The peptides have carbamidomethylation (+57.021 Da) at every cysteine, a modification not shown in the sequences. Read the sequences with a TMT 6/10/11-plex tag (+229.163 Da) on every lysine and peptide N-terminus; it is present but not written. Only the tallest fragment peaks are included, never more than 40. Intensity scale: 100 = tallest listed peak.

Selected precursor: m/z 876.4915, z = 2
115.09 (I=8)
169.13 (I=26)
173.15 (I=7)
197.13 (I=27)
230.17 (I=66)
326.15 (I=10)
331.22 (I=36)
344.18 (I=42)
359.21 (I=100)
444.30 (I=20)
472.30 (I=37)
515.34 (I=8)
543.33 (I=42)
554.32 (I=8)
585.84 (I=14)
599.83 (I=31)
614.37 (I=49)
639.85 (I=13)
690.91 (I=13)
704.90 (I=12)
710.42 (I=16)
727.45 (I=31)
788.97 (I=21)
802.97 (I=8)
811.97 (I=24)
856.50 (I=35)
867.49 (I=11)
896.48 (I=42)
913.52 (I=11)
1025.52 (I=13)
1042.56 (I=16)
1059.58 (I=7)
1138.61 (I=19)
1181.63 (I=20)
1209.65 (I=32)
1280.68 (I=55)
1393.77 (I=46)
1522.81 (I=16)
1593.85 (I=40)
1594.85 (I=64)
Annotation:
m/z 169.13: internal-PV-28
m/z 197.13: internal-PV
m/z 230.17: intact tag
m/z 331.22: a1
m/z 344.18: y3
m/z 359.21: b1
m/z 444.30: a2
m/z 472.30: b2
m/z 515.34: a3
m/z 543.33: b3
m/z 554.32: y5
m/z 599.83: b9^2
m/z 614.37: b4
m/z 639.85: b10-17^2
m/z 704.90: b11^2
m/z 710.42: y6
m/z 727.45: b5
m/z 802.97: b13^2
m/z 856.50: b6
m/z 867.49: p-18^2
m/z 896.48: y8
m/z 913.52: b7
m/z 1025.52: y9
m/z 1042.56: b8
m/z 1138.61: y10
m/z 1181.63: b9-17
m/z 1209.65: y11
m/z 1280.68: y12
m/z 1393.77: y13
ID: EIAALEGERPLPVE, 0.99
Chemical formula: C75[13C]4H131N18[15N]O25; Calculated monoisotopic mass: 1750.9668 Da; Precursor mass error: +0.9 ppm; Explained intensity: 80%; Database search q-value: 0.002; Source protein: Hepatoma-derived growth factor (Hdgf, Q8VHK7); Organism: Rattus norvegicus

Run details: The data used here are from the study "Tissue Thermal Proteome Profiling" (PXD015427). Organism of origin: Rattus norvegicus. The proteins had been digested by trypsin. Mass spectrometer: Q Exactive. Fragmentation method: HCD.